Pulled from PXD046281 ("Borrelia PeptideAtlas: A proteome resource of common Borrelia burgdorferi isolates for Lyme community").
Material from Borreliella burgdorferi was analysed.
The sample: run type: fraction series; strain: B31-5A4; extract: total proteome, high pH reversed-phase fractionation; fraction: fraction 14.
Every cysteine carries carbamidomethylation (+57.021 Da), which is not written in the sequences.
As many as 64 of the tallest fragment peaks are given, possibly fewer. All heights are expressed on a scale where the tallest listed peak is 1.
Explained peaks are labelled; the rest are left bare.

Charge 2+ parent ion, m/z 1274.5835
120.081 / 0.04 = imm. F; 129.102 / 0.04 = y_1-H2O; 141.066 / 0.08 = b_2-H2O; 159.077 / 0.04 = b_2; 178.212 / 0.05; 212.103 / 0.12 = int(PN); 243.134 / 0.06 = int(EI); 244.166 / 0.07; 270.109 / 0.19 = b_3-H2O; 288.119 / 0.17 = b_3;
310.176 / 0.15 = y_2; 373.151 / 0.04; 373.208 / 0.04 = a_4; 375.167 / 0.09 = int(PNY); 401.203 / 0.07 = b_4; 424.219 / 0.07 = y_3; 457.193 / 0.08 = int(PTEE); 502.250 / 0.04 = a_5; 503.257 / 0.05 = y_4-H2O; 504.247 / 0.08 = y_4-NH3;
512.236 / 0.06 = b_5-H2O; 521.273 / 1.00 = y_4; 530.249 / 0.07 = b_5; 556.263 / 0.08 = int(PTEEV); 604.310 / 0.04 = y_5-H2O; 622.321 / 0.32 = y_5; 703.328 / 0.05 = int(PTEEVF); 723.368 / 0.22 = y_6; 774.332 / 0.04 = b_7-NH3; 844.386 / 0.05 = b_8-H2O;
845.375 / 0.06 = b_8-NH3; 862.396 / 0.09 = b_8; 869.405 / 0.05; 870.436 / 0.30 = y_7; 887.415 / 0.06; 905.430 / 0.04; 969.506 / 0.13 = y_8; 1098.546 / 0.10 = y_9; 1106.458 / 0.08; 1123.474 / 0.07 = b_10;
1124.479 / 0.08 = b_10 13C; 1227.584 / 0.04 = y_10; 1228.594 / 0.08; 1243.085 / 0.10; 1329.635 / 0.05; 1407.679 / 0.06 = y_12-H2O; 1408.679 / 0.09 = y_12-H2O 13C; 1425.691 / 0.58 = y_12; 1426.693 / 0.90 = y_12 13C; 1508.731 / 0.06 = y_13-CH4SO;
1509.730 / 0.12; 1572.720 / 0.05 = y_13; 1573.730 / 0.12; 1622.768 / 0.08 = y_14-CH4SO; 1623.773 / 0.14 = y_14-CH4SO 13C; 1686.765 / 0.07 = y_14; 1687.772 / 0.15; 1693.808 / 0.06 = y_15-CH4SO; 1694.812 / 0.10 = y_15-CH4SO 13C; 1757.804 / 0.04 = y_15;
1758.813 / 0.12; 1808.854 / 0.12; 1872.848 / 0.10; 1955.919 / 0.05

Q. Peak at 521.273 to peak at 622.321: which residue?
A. The spacing comes out at 101.048. That corresponds to threonine (T), residue mass 101.048.

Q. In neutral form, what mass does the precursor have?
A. That works out to 2547.152 Da: (m/z − 1.00728) × 2.

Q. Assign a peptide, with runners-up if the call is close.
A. GTEIEFNANM(+15.99)PTEEVFTTPNYK
How sure: secure, 99%